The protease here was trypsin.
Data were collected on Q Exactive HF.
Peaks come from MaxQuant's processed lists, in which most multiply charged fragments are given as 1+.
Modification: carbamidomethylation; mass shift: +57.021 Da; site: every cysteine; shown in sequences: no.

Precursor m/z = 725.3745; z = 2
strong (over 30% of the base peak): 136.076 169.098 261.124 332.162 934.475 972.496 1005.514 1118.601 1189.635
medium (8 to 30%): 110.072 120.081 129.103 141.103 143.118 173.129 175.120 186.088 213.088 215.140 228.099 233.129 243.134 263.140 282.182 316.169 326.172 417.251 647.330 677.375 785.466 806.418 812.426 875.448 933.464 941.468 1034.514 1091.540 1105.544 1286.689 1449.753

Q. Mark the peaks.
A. 175.12: y1 +R, 677.38: y6, 806.42: y7 +E, 934.48: y8 +Q, 1005.51: y9 +A, 1118.60: y10 +I, 1189.64: y11 +A, 1286.69: y12 +P, 261.12: b2 +YP, 332.16: b3 +A, 233.13: a2, 1449.75: p, 141.10: internal PA-28, 169.10: internal PA, 186.09: internal GQ, 282.18: internal PAI, 120.08: imm. F, 136.08: imm. Y

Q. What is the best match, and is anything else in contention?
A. YPAIAQEGQAVFR, 99%